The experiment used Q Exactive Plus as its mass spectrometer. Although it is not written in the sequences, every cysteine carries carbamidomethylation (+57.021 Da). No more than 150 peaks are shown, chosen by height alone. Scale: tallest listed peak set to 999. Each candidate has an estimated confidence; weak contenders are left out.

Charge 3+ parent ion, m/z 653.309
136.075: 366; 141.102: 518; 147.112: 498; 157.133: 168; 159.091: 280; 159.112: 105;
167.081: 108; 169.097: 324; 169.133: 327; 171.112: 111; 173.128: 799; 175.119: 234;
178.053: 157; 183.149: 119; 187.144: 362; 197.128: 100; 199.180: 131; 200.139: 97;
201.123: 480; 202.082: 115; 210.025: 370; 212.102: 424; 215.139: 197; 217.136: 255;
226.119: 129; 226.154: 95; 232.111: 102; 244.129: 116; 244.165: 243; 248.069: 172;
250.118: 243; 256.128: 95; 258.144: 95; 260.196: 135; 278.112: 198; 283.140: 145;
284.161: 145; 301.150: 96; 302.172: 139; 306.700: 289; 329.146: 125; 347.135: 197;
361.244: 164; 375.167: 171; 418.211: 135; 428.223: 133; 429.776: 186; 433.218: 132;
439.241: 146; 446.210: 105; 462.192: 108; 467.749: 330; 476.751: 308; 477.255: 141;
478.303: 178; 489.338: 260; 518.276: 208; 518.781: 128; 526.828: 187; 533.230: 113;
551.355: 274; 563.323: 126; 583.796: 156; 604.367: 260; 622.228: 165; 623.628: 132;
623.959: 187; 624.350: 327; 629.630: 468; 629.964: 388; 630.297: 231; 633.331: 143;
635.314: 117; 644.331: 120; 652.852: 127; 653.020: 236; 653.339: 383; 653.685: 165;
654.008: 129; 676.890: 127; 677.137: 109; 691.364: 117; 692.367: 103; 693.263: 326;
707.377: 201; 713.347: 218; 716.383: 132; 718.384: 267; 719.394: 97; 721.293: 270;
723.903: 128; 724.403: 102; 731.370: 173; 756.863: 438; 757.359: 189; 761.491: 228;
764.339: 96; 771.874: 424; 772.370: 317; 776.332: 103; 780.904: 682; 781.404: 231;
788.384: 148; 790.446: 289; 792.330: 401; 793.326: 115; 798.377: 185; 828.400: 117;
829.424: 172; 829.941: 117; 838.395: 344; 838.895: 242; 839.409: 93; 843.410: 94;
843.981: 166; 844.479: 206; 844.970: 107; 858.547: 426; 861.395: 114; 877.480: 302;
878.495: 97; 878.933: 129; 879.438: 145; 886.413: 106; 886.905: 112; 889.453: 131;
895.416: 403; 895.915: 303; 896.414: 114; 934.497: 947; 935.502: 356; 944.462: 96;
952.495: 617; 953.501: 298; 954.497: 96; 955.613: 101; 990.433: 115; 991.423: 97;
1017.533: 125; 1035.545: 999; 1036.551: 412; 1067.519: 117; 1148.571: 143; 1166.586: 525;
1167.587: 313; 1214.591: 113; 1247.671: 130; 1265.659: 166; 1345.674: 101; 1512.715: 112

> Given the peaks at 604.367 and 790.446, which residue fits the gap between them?
The separation is 186.079, consistent with tryptophan (W) at residue mass 186.079.

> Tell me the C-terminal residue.
K, that is, lysine.

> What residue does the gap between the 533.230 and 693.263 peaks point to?
Between the peaks lies a gap of 160.033, matching cysteine (C) with carbamidomethylation, for which the residue mass is 160.031.

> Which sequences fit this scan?
#1 APNYSCVMTGSWDKTLK	0.99

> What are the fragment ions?
- y9, 1035.545
- y8, 934.497
- y10, 1166.586
- a2, 141.102
- y1, 147.112
- y16(3+), 629.630
- y13(2+), 756.863
- int PN, 212.102
- y9 13C, 1036.551
- y15(2+), 895.416
- b7, 792.330
- y16(3+) 13C, 629.964
- imm(Y), 136.075
- int TL-CO, 187.144
- y8 13C, 935.502
- y14(2+), 838.395
- y8(2+), 467.749
- b6, 693.263
- b2, 169.097
- y10 13C, 1167.587
- y15(2+) 13C, 895.915
- y7, 877.480
- y6, 790.446
- imm(W), 159.091
- int PNYSCV, 721.293
- y5, 604.367
- y4, 489.338
- int NY-CO, 250.118
- y14(2+) 13C, 838.895
- y16(3+) 13C2, 630.297
- y12(2+), 713.347
- y9(2+), 518.276
- int NY, 278.112
- int TL, 215.139
- int SCV, 347.135
- y13(2+) 13C, 757.359
- int SC, 248.069
- int PNY, 375.167
- y11, 1265.659
- int PNYSC, 622.228
- y3, 361.244
- y10(2+), 583.796
- y7(2+), 439.241
- b3, 283.140
- y11(2+), 633.331
- y10-H2O, 1148.571
- y2, 260.196
- y9(2+) 13C, 518.781
- y9-H2O, 1017.533
- int DK, 244.129
- b7 13C, 793.326
- y15(2+) 13C2, 896.414
- b5, 533.230
- y13, 1512.715
- y15-H2O(2+) 13C, 886.905
- int PNYS, 462.192
- y15-H2O(2+), 886.413
- int TL-H2O, 197.128
- y7 13C, 878.495
- a7, 764.339
- y14(2+) 13C2, 839.409